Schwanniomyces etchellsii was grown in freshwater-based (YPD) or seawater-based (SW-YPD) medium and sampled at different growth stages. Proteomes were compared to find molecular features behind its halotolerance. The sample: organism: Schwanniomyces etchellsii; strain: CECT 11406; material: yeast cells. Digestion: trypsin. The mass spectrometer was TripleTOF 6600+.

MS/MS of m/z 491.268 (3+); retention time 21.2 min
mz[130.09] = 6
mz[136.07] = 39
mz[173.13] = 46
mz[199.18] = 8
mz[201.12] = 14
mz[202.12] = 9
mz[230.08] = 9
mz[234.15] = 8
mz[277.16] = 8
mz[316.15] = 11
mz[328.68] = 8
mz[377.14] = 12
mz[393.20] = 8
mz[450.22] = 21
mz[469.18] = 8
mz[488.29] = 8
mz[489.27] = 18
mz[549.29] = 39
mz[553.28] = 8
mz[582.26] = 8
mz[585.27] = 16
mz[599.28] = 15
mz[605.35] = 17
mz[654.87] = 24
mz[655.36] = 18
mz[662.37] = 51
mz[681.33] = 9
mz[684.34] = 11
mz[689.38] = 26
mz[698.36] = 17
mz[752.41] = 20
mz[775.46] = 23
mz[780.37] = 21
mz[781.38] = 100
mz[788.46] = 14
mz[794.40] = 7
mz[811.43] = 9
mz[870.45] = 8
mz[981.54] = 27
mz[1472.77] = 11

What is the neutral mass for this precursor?
Computed: 1470.782 Da. Method: (m/z − 1.00728) × 3.

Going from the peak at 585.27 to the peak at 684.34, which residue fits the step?
Taking the difference yields 99.07, in agreement with valine (V), residue mass 99.07.

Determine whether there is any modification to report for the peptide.
No modification to report.

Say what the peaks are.
m/z 130.09: y1-NH3
m/z 136.07: Imm-Y
m/z 489.27: y4
m/z 585.27: b5
m/z 654.87: y12^2
m/z 684.34: b6
m/z 689.38: y6
m/z 788.46: y7
m/z 870.45: b8

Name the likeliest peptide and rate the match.
YGLNHVVSLVENK
Match confidence: 0.99
Also possible: -